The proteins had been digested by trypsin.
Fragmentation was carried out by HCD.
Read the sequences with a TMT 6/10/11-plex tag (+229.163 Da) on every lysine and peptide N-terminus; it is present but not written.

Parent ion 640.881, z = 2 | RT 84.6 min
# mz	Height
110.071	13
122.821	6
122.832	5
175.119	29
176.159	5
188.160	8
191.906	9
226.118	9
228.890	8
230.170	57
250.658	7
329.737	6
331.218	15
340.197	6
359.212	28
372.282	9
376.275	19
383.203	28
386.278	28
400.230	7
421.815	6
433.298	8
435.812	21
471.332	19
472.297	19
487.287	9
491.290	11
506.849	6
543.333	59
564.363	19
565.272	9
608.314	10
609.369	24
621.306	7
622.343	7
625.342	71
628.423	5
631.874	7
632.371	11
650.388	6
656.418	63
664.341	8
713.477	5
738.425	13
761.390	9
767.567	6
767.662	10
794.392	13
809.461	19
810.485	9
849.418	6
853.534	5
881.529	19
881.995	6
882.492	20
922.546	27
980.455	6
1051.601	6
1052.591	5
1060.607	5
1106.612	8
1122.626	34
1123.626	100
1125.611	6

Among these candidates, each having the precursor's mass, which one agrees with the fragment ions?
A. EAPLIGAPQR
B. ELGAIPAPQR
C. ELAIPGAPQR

Option: C; peptide: ELAIPGAPQR. b and y ions matched: 6 for A, 8 for B and 12 for C.

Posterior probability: 0.99
Ions assigned: y(6)+ at 625.34, b(4)+ at 656.42, b(3)+ at 543.33, cleaved tag at 230.17, y(1)+ at 175.12, b(1)+ at 359.21, y(3)-NH3+ at 383.20, y(9)+ at 922.55, b(2)+ at 472.30, b(7)+ at 881.53, y(8)+ at 809.46, a(1)+ at 331.22, y(7)+ at 738.43, parent-NH3++ at 632.37, y(6)-NH3+ at 608.31, internal-PQ at 226.12, b(6)+ at 810.49, parent-H2O++ at 631.87, y(3)+ at 400.23, a(4)+ at 628.42, a(7)+ at 853.53